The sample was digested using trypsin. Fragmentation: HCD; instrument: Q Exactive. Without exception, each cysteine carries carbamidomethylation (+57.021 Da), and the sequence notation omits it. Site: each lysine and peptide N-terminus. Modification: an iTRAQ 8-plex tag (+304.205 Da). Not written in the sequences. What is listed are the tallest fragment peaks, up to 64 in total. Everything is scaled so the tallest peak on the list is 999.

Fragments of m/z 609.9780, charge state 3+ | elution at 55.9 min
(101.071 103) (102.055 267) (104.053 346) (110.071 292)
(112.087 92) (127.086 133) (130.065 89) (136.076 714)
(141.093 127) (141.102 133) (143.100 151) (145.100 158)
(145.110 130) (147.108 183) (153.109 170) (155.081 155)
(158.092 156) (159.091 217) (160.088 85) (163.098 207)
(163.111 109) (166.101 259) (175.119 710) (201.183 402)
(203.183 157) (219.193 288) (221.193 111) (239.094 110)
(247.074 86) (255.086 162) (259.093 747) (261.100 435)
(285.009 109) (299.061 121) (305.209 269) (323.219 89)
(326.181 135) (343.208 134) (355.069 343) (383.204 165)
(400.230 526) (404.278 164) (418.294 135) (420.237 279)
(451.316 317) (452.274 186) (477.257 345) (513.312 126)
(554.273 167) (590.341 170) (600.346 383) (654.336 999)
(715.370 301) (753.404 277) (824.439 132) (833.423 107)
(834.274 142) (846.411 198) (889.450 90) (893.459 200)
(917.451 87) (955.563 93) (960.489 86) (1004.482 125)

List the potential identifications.
#1 FSDVASAMDSLGPAR (secure)

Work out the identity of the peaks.
104.053 -> immonium M | 112.087 -> immonium R-NH3 | 158.092 -> y1-NH3 | 175.119 -> y1 | 305.209 -> whole tag | 326.181 -> y3-NH3 | 343.208 -> y3 | 383.204 -> y4-NH3 | 400.230 -> y4 | 452.274 -> b1 | 513.312 -> y5 | 600.346 -> y6 | 654.336 -> b3 | 715.370 -> y7 | 753.404 -> b4 | 824.439 -> b5 | 846.411 -> y8 | 893.459 -> b6-H2O | 917.451 -> y9 | 1004.482 -> y10

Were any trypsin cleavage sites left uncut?
It has none.

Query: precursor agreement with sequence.
Calculation gives m/z 609.9786, hence an error of -1.0 ppm.

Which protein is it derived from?
Kinesin motor domain-containing protein (PCOR1329_LOCUS52741, A0ABN9UY18, Prorocentrum cordatum), residues 1166 to 1180.

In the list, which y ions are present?
y1, y3, y4, y5, y6, y7, y8, y9 and y10.